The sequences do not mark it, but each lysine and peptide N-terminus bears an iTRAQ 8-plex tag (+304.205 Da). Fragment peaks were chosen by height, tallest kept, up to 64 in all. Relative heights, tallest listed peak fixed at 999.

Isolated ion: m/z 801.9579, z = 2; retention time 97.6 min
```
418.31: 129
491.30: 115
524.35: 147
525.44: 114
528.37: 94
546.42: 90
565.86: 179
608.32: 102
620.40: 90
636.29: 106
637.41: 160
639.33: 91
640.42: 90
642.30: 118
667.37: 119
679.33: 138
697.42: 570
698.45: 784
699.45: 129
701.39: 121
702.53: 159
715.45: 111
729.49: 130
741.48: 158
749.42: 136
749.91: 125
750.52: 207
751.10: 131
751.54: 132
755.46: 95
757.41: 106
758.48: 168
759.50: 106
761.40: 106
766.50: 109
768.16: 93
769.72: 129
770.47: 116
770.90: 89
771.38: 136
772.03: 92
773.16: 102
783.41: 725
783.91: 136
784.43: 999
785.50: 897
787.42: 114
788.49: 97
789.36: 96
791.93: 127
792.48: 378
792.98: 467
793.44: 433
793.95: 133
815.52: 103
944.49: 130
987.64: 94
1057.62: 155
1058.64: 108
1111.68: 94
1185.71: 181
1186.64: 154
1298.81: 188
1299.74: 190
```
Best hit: LQLEAQAQELR
Reliability: 99%
Also possible: -
Molecular formula: C62[13C]7H119N20[15N]O22
Calculated mass: 1601.9044 Da
Explained intensity: 16%
Bonds covered: 5 of 10
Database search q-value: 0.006
Protein's organism: Rattus norvegicus
Neutral mass: 1601.901 Da
Peak identities:
- 815.52: y7
- 944.49: y8 +E
- 1057.62: y9 +L
- 1185.71: y10 +Q
- 418.31: b1 +L
- 546.42: b2 +Q
- 987.64: b6
- 771.38: b4-NH3
- 1298.81: b9-NH3
- 528.37: b2-H2O or y4-NH3
- 792.98: parent-H2O++
- 1299.74: b9-NH3 13C

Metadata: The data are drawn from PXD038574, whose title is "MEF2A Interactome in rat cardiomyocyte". Taxon: Rattus norvegicus. Experimental condition: strain: Sprague Dawley; material: primary neonatal cardiomyocytes; treatment: anti-Flag immunoprecipitation; medium: DMEM/F12 with 10% fetal bovine serum; mixed conditions: 3 Flag-MEF2A transfected and 3 non-transfected control IPs. Protease for the digest: trypsin. Spectra were acquired by CID fragmentation; the instrument was Orbitrap Fusion. Fragments were measured at unit resolution, so match them within 0.5 m/z.